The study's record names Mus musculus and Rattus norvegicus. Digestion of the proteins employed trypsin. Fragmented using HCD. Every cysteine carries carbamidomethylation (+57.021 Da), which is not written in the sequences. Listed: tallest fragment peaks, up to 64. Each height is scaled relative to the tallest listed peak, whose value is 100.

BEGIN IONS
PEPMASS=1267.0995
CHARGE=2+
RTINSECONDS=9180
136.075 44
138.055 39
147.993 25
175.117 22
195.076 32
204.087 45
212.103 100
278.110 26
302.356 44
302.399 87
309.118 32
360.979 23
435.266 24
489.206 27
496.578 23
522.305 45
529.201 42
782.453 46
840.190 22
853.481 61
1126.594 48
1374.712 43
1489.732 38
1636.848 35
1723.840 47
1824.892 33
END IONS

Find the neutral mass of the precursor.
It comes to 2532.184 Da, via (m/z − 1.00728) × 2.

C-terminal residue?
Arginine, written R.

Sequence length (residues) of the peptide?
Its length is 21 residues.

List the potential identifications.
  NPNYGYTSFDTFSWAFLSLFR	secure

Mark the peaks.
b(2) = 212.10; y(7) = 853.48; y(9) = 1126.59; y(14) = 1723.84; y(6) = 782.45; y(4) = 522.31; immonium Y = 136.08; y(11) = 1374.71; b(5)-NH3 = 529.20; y(12) = 1489.73; y(15) = 1824.89; b(3)-NH3 = 309.12; b(2)-NH3 = 195.08; b(4) = 489.21; internal-NY = 278.11; y(3) = 435.27; y(1) = 175.12

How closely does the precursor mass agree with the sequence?
Expected m/z 1267.0948; deviation +3.7 ppm.